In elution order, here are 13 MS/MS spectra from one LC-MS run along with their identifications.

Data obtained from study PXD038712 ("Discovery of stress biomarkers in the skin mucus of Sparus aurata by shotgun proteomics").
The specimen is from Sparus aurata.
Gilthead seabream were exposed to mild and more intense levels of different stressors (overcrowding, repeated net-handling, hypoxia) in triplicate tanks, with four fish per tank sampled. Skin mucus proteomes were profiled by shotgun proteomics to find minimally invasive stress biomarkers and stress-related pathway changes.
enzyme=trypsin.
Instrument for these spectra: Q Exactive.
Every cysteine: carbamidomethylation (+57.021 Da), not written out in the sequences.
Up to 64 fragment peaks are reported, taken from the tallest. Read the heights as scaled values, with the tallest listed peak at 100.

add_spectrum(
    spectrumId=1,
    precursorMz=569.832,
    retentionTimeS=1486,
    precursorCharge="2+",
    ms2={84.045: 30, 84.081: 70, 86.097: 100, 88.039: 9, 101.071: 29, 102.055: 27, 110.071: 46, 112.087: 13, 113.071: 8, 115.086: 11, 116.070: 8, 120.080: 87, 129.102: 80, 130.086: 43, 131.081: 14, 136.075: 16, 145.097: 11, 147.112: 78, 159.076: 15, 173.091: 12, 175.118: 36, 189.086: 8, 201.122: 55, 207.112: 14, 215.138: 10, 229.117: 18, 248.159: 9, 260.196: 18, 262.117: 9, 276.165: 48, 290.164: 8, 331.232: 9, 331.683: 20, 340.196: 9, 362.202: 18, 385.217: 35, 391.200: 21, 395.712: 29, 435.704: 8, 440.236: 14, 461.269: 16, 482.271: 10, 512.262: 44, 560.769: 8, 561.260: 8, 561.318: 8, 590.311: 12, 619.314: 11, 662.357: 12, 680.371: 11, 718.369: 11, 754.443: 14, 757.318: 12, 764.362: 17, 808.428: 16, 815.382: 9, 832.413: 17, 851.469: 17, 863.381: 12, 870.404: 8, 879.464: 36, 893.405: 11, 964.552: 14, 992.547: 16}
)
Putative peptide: RVEPPTQALK
Probability: 0.99
Other candidates: none close
Share of listed intensity explained: 52%
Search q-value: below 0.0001
From protein: DNA topoisomerase 2 (TOP2B, A0A671W9N2)
Protein positions: 1228-1237
Observed mass: 1137.649 Da
Peak annotations:
  147.112 y1
  260.196 y2
  331.232 y3
  754.443 y7
  385.217 b3
  482.271 b4
  290.164 b5(2+)
  680.371 b6
  808.428 b7
  879.464 b8
  440.236 b8(2+)
  992.547 b9
  129.102 y1-18
  130.086 y1-17
  662.357 b6-18
  331.683 b6-18(2+)
  395.712 b7-18(2+)
  851.469 a8
  964.552 a9
  561.318 precursor-17(2+)
  84.045 imm. E-18
  84.081 imm. K-17
  86.097 imm. L/I
  101.071 imm. Q
  102.055 imm. E
  112.087 imm. R-17

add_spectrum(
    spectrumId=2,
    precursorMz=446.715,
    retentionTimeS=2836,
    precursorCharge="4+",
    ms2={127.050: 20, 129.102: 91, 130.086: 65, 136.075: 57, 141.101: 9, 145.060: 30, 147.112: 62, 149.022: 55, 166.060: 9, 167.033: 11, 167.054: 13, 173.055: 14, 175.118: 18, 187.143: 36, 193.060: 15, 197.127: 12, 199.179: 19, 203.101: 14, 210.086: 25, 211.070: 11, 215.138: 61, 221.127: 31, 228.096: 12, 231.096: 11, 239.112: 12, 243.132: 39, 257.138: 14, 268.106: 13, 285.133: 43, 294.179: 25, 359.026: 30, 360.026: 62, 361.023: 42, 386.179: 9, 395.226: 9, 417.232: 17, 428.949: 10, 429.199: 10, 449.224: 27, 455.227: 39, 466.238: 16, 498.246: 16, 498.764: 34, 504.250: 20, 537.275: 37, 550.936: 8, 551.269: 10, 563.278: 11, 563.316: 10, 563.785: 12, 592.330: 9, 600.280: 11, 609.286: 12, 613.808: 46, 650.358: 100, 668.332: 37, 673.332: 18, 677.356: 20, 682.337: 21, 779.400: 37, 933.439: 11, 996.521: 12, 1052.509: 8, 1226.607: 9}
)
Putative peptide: DGTFHTEYNRPATFK
Probability: 0.99
Other candidates: none close
Share of listed intensity explained: 36%
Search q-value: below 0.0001
From protein: Protein disulfide-isomerase A5 (PDIA5, A0A671XHK1)
Protein positions: 148-162
Observed mass: 1782.831 Da
Peak annotations:
  147.112 y1
  294.179 y2
  395.226 y3
  563.316 y5
  417.232 y7(2+)
  996.521 y8
  498.764 y8(2+)
  1226.607 y10
  613.808 y10(2+)
  682.337 y11(2+)
  455.227 y11(3+)
  504.250 y12(3+)
  173.055 b2
  129.102 y1-18
  130.086 y1-17
  673.332 y11-18(2+)
  145.060 a2
  386.179 int TFH
  136.075 imm. Y
Likely co-fragmented peptide: LELAQYR (2+), giving y1 175.118, b2 243.132, y3 466.238, y4 537.275, y5 650.358, y6 779.400

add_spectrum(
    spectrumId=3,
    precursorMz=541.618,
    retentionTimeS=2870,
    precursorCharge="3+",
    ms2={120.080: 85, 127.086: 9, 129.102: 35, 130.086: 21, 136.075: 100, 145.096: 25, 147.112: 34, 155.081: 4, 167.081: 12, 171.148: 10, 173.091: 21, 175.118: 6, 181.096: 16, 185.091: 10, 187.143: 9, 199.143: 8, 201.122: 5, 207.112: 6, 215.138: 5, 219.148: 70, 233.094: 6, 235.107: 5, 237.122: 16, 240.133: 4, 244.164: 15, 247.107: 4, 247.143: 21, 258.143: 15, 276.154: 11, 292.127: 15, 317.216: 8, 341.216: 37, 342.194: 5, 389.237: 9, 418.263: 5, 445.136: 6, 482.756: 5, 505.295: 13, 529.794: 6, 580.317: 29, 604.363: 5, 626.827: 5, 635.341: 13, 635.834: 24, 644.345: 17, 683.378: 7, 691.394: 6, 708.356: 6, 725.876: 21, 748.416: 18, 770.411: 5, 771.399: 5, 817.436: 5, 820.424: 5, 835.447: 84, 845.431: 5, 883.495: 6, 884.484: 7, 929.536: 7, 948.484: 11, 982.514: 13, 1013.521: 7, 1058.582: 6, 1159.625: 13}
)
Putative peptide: ATYQTEADRVVLEK
Probability: 0.99
Other candidates: none close
Share of listed intensity explained: 40%
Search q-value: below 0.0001
From protein: AMP deaminase (AMPD3, A0A671TUS2)
Protein positions: 341-354
Observed mass: 1621.832 Da
Peak annotations:
  147.112 y1
  276.154 y2
  389.237 y3
  929.536 y8
  1058.582 y9
  529.794 y9(2+)
  1159.625 y10
  580.317 y10(2+)
  644.345 y11(2+)
  725.876 y12(2+)
  173.091 b2
  129.102 y1-18
  130.086 y1-17
  258.143 y2-18
  635.341 y11-18(2+)
  635.834 y11-17(2+)
  155.081 b2-18
  145.096 a2
  136.075 imm. Y
Likely co-fragmented peptide: VFSGSVSTGLK (2+), giving b2 247.143, y3 317.216, y4 418.263, y5 505.295, y6 604.363, y7 691.394, y8 748.416, y9 835.447, y10 982.514

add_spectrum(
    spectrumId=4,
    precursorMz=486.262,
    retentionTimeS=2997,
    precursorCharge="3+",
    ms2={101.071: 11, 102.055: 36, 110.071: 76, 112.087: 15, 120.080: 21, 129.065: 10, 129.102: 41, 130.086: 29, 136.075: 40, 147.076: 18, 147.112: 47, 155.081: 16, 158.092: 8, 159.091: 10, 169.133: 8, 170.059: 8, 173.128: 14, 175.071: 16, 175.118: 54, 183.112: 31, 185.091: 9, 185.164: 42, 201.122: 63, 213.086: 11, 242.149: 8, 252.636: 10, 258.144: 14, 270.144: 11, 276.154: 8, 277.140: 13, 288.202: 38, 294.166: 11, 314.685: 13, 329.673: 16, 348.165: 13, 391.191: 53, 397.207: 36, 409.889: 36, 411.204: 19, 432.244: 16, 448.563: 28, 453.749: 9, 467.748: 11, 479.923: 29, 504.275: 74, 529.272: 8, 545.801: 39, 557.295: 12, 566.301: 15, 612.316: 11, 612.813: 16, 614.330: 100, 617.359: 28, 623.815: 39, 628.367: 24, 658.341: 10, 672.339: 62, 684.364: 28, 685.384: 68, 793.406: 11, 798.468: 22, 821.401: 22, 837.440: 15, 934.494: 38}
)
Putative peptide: IPDEEIRQSLEK
Probability: 0.90
Other candidates: none close
Share of listed intensity explained: 21%
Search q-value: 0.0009
From protein: Endophilin-A (SH3GL1, A0A671WZX0)
Protein positions: 178-189
Observed mass: 1455.764 Da
Peak annotations:
  147.112 y1
  276.154 y2
  566.301 y9(2+)
  623.815 y10(2+)
  672.339 y11(2+)
  448.563 y11(3+)
  129.102 y1-18
  130.086 y1-17
  258.144 y2-18
  557.295 y9-18(2+)
  101.071 imm. Q
  102.055 imm. E
  112.087 imm. R-17
Likely co-fragmented peptide: EVHRPGYLLSER (3+), giving y1 175.118, y3 391.191, y4 504.275, y5 617.359, y7 837.440, y8 934.494

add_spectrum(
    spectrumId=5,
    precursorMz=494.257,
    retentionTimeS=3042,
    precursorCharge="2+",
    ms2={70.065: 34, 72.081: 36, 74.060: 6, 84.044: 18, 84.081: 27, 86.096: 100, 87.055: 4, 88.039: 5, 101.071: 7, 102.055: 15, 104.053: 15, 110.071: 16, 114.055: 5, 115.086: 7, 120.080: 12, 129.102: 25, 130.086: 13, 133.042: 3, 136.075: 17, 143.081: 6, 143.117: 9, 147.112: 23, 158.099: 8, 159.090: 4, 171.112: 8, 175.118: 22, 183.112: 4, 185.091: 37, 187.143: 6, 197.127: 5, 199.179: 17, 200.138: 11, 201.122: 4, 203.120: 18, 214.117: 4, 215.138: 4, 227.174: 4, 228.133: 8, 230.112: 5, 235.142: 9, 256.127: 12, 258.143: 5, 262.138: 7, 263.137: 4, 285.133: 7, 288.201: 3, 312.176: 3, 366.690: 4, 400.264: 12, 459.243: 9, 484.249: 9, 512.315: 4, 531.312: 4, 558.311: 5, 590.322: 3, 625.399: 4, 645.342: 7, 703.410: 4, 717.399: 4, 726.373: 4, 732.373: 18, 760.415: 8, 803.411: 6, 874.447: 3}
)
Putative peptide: [Acetyl]-AAASSVFHR
Probability: 0.90
Other candidates: none close
Share of listed intensity explained: 29%
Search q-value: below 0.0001
From protein: Coiled-coil domain-containing protein 93 (CCDC93, A0A671TNA8)
Protein positions: 2-10
Observed mass: 986.499 Da
Peak annotations:
  175.118 y1
  312.176 y2
  459.243 y3
  558.311 y4
  645.342 y5
  732.373 y6
  366.690 y6(2+)
  803.411 y7
  874.447 y8
  114.055 b1
  185.091 b2
  256.127 b3
  228.133 a3
  230.112 int AAS
  72.081 imm. V
  110.071 imm. H
  120.080 imm. F

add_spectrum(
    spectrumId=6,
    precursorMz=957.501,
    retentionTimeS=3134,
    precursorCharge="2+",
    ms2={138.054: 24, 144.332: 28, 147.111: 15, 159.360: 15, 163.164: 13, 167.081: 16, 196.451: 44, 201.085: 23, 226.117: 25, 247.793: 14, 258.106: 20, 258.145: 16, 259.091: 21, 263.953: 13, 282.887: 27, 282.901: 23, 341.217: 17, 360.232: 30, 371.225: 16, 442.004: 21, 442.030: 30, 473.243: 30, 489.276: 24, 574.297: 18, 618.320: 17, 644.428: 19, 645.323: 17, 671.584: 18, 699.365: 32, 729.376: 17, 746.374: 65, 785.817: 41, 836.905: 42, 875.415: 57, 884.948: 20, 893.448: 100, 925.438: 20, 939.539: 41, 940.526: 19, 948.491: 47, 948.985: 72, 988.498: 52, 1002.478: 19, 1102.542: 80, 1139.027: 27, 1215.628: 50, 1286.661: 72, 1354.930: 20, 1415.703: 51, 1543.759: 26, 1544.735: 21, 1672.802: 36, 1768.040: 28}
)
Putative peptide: KLEQEALNLEGAEEGRK
Probability: 0.99
Other candidates: none close
Share of listed intensity explained: 59%
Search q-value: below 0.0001
From protein: Myosin-9 (MYH9, A0A671YDP7)
Protein positions: 1398-1414
Observed mass: 1912.987 Da
Peak annotations:
  147.111 y1
  360.232 y3
  489.276 y4
  618.320 y5
  746.374 y7
  875.415 y8
  988.498 y9
  1102.542 y10
  1215.628 y11
  1286.661 y12
  1415.703 y13
  1543.759 y14
  1672.802 y15
  836.905 y15(2+)
  893.448 y16(2+)
  371.225 b3
  699.365 b6
  948.491 precursor-18(2+)
  948.985 precursor-17(2+)
  201.085 int EA
  258.106 int EQ
  259.091 int EE
  341.217 int LNL

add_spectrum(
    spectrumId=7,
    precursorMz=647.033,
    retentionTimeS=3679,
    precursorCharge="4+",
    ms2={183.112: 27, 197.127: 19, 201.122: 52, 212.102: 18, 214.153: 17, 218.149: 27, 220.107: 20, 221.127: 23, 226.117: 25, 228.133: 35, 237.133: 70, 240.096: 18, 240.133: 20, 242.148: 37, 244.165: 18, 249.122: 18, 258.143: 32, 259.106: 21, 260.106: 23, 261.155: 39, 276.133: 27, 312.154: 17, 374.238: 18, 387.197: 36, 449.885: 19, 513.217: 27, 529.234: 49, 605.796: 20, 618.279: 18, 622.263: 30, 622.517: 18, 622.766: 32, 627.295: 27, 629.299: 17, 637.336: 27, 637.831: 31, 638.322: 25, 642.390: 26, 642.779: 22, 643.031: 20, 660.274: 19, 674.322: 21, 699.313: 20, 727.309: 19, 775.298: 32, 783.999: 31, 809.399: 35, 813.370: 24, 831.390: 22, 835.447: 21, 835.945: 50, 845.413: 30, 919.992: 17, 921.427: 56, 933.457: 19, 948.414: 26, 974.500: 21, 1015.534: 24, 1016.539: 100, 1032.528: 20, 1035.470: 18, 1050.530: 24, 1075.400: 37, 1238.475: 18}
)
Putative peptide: RENEMDGQDYHFVGSREQMEK
Probability: 0.90
Other candidates: none close
Share of listed intensity explained: 18%
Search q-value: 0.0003
From protein: Discs large MAGUK scaffold protein 3 (DLG3, A0A671UMS3)
Protein positions: 734-754
Observed mass: 2584.103 Da
Peak annotations:
  605.796 y10(2+)
  674.322 y11(2+)
  449.885 y11(3+)
  813.370 y13(2+)
  529.234 b4
  660.274 b5
  775.298 b6
  1075.400 b9
  1238.475 b10
  258.143 y2-18
  642.779 precursor-17(4+)
  643.031 precursor-17(4+) 13C

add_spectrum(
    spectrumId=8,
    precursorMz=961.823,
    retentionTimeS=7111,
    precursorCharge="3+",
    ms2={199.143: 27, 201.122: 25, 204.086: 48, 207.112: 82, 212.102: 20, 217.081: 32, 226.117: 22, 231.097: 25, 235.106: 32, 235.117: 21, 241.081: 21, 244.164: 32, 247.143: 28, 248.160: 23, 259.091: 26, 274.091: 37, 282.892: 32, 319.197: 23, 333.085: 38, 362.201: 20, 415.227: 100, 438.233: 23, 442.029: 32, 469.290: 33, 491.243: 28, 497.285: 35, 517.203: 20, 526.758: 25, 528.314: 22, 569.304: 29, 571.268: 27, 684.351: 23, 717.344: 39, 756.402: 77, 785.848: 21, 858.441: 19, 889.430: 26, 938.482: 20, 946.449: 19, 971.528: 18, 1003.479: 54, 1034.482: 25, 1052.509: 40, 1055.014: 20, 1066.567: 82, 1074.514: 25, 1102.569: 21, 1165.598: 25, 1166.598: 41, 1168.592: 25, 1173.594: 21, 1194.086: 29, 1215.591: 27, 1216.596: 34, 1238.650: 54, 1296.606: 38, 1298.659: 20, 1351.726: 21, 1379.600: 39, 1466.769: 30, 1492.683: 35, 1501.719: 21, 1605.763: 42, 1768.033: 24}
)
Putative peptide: FVIHPETNNLILIETDHNAYTEATK
Probability: 0.99
Other candidates: none close
Share of listed intensity explained: 20%
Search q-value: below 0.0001
From protein: Splicing factor 3B subunit 3 (SF3B3, A0A671VBP0)
Protein positions: 788-812
Observed mass: 2882.447 Da
Peak annotations:
  248.160 y2
  319.197 y3
  1034.482 y9
  1379.600 y12
  1492.683 y13
  1605.763 y14
  1194.086 y21(2+)
  247.143 b2
  497.285 b4
  1052.509 b9
  526.758 b9(2+)
  1165.598 b10
  469.290 a4
Likely co-fragmented peptide: WQHDMFDNGFSGFNGAAGGGGGAGVETGGK (3+), giving y4 362.201, y5 491.243, y11 889.430, y12 946.449, y13 1003.479, y14 1074.514

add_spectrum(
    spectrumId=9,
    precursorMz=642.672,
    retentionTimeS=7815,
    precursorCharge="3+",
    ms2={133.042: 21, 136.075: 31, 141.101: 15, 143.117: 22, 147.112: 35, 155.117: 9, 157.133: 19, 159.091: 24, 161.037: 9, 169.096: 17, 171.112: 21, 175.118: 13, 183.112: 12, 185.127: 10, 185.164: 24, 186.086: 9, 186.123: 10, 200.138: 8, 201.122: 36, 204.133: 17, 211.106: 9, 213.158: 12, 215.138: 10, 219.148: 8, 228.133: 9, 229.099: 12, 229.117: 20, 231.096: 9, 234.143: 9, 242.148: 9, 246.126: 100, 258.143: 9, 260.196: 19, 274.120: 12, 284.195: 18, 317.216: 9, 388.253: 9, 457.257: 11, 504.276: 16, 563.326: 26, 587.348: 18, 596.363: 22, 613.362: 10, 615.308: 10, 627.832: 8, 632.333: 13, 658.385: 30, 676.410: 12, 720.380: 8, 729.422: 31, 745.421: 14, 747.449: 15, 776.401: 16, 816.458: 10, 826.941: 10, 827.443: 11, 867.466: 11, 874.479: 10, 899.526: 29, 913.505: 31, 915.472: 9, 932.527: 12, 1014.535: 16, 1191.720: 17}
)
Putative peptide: CITECAPGPHAFLIVLK
Probability: 0.90
Other candidates: none close
Share of listed intensity explained: 24%
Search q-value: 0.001
Observed mass: 1924.994 Da
Peak annotations:
  147.112 y1
  260.196 y2
  1191.720 y11
  596.363 y11(2+)
  826.941 y15(2+)
  274.120 b2
  874.479 y16-18(2+)
  133.042 a1
  246.126 a2
  827.443 y15(2+) 13C

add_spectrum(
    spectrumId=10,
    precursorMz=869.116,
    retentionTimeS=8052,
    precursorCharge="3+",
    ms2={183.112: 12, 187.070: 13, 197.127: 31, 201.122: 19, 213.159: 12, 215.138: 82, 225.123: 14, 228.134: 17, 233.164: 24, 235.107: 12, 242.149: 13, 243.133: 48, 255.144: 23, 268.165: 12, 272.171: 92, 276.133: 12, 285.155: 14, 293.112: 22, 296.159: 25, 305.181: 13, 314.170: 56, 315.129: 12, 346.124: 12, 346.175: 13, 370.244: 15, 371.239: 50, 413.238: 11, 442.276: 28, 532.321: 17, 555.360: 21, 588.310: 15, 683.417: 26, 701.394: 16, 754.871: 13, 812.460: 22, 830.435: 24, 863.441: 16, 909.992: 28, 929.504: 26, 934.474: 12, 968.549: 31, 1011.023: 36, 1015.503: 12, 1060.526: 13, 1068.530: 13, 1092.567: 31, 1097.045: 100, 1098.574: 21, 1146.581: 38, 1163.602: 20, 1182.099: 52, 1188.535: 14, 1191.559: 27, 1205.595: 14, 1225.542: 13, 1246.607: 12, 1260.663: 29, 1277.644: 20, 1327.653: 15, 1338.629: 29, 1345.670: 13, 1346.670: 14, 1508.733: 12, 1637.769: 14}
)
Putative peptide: EIAVGDSDGRVFVYEVGEQIAVPR
Probability: 0.99
Other candidates: none close
Share of listed intensity explained: 69%
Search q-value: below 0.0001
From protein: Dynein cytoplasmic 1 intermediate chain 2 (DYNC1I2, A0A671YPM8)
Protein positions: 596-619
Observed mass: 2604.326 Da
Peak annotations:
  272.171 y2
  371.239 y3
  442.276 y4
  555.360 y5
  683.417 y6
  812.460 y7
  968.549 y9
  1260.663 y11
  909.992 y16(2+)
  1011.023 y18(2+)
  1068.530 y19(2+)
  1097.045 y20(2+)
  1146.581 y21(2+)
  1182.099 y22(2+)
  243.133 b2
  314.170 b3
  413.238 b4
  1246.607 b12
  1345.670 b13
  1508.733 b14
  754.871 b14(2+)
  1637.769 b15
  255.144 y2-17
  225.123 b2-18
  296.159 b3-18
  1327.653 b13-18
  215.138 a2
  863.441 precursor-17(3+)
  187.070 int GE
  197.127 int VP
  228.134 int AVG
  242.149 int QI
  268.165 int AVP
  293.112 int YE
  315.129 int GEQ
  1346.670 b13 13C

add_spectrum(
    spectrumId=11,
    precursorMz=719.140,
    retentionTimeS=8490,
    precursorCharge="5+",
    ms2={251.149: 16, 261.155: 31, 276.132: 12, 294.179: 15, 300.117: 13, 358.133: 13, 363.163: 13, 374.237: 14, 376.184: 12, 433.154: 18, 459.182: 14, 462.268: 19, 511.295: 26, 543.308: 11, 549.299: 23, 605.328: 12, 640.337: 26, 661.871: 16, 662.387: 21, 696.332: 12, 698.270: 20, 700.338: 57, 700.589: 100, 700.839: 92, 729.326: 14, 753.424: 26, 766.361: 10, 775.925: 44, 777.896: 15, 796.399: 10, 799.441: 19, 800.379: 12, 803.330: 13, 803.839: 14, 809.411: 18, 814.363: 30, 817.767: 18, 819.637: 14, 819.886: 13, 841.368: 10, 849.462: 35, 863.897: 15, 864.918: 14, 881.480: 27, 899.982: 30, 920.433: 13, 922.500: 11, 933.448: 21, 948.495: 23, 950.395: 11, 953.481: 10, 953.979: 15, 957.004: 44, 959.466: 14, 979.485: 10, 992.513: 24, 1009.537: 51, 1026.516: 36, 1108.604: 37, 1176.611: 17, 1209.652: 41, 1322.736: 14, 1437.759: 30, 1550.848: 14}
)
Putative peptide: STEDVFDPRPAQSSSVCHSFADVLCHISPAFK
Probability: 0.90
Other candidates: none close
Share of listed intensity explained: 13%
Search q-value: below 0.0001
From protein: Clustered mitochondria protein homolog (si:ch211-166a6.5, A0A671VX12)
Protein positions: 261-292
Observed mass: 3590.664 Da
Peak annotations:
  294.179 y2
  462.268 y4
  549.299 y5
  662.387 y6
  799.441 y7
  959.466 y8
  796.399 y14(2+)
  864.918 y15(2+)
  933.448 y25(3+)
  433.154 b4
  300.117 b3-18

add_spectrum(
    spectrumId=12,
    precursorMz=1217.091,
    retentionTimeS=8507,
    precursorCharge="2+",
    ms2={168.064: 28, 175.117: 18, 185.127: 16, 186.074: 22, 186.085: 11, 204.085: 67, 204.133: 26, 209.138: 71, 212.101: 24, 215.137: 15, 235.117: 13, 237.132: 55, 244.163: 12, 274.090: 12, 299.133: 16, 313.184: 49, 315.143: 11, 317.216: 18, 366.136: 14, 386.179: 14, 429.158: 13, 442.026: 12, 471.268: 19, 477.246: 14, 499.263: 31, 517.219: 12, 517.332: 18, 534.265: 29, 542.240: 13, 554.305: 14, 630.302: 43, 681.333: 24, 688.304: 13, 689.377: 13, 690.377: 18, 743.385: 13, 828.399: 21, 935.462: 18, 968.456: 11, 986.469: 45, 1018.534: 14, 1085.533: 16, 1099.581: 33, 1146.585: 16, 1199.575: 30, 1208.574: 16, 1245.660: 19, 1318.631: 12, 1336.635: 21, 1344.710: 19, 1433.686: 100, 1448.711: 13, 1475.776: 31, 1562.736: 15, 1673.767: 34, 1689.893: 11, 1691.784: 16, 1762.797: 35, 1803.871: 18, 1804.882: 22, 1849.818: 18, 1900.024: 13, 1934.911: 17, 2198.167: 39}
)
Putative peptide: LAQWMIQEPHNVGTFFGCIGK
Probability: 0.99
Other candidates: none close
Share of listed intensity explained: 48%
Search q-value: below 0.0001
From protein: adenosine kinase (ADK, A0A671YU26)
Protein positions: 98-118
Observed mass: 2432.167 Da
Peak annotations:
  204.133 y2
  317.216 y3
  477.246 y4
  534.265 y5
  681.333 y6
  828.399 y7
  986.469 y9
  1085.533 y10
  1199.575 y11
  1336.635 y12
  1433.686 y13
  1562.736 y14
  1803.871 y16
  1934.911 y17
  185.127 b2
  313.184 b3
  499.263 b4
  630.302 b5
  743.385 b6
  968.456 y9-18
  1318.631 y12-18
  1673.767 y15-17
  471.268 a4
  1208.574 precursor-17(2+)
  235.117 int PH
  315.143 int QW
  386.179 int AQW
  517.219 int AQWM
  1804.882 y16 13C

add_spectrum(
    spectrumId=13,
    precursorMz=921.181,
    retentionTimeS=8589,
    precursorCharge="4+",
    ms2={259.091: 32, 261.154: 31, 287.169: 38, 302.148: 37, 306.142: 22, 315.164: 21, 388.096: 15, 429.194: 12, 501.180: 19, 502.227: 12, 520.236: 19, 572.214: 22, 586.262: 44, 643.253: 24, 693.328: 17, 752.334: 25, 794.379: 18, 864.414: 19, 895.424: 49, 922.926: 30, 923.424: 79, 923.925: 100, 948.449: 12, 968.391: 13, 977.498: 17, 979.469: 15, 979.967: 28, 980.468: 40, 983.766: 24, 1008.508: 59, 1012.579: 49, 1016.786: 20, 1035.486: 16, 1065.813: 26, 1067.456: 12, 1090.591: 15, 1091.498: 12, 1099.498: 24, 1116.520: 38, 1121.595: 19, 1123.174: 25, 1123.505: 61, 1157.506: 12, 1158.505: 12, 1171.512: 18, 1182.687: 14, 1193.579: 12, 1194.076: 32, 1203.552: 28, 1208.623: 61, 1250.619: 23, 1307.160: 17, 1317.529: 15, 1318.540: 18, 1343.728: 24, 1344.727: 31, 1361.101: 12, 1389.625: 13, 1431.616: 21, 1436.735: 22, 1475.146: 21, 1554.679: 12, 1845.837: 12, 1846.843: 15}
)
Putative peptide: SAGVATFVTQEEFDRFTGYWWSPAAREESDGGK
Probability: 0.90
Other candidates: none close
Share of listed intensity explained: 23%
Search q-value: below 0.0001
From protein: dipeptidyl-peptidase IV (DPP9, A0A671VDL2)
Protein positions: 303-335
Observed mass: 3680.695 Da
Peak annotations:
  261.154 y3
  1116.520 y11
  1203.552 y12
  1389.625 y13
  1475.146 y25(2+)
  983.766 y25(3+)
  1016.786 y26(3+)
  1065.813 y27(3+)
  1099.498 y28(3+)
  1123.174 y29(3+)
  315.164 b4
  1091.498 y19-18(2+)
  287.169 a4
  1123.505 y29(3+) 13C